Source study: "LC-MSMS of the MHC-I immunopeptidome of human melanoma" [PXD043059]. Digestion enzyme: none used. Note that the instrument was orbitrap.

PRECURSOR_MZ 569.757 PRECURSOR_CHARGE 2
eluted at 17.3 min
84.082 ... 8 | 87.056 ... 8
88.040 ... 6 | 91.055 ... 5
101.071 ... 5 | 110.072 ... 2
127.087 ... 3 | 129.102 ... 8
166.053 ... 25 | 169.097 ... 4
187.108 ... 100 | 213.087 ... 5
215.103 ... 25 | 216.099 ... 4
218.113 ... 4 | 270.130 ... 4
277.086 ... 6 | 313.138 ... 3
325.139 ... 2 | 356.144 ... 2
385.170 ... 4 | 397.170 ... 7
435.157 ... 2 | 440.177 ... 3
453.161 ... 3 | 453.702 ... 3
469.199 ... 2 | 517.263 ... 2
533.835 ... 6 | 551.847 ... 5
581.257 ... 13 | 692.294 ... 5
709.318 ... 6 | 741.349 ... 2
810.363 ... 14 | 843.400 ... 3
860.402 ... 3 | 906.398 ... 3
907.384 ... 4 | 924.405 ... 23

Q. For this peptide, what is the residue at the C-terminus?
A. Methionine [M].

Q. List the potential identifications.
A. DVNTQKGTEM(+15.99) - confident

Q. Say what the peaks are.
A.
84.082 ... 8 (K-NH3 immonium) | 87.056 ... 8 (N immonium)
88.040 ... 6 (a1) | 91.055 ... 5 (?)
101.071 ... 5 (Q immonium) | 110.072 ... 2 (?)
127.087 ... 3 (?) | 129.102 ... 8 (?)
166.053 ... 25 (y1) | 169.097 ... 4 (?)
187.108 ... 100 (a2) | 213.087 ... 5 (?)
215.103 ... 25 (b2) | 216.099 ... 4 (?)
218.113 ... 4 (?) | 270.130 ... 4 (?)
277.086 ... 6 (y2-H2O) | 313.138 ... 3 (?)
325.139 ... 2 (?) | 356.144 ... 2 (?)
385.170 ... 4 (?) | 397.170 ... 7 (y7-NH3++)
435.157 ... 2 (y4-H2O) | 440.177 ... 3 (?)
453.161 ... 3 (y4) | 453.702 ... 3 (y8-H2O++)
469.199 ... 2 (?) | 517.263 ... 2 (y5-CH4SO)
533.835 ... 6 (?) | 551.847 ... 5 (?)
581.257 ... 13 (y5) | 692.294 ... 5 (y6-NH3)
709.318 ... 6 (y6) | 741.349 ... 2 (?)
810.363 ... 14 (y7) | 843.400 ... 3 (?)
860.402 ... 3 (y8-CH4SO) | 906.398 ... 3 (y8-H2O)
907.384 ... 4 (y8-NH3) | 924.405 ... 23 (y8)

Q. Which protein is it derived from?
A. Lysine-specific demethylase 2B (KDM2B, Q8NHM5), residues 142 to 151.

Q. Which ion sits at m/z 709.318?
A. m/z: 709.318 | Ion: y6 | Description: the last 6 residues (QKGTEM), charge 1+

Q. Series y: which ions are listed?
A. y1, y4, y5, y6, y7 and y8.

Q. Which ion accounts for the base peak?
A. It is a2 at m/z 187.108: the first 2 residues (DV), charge 1+, minus CO.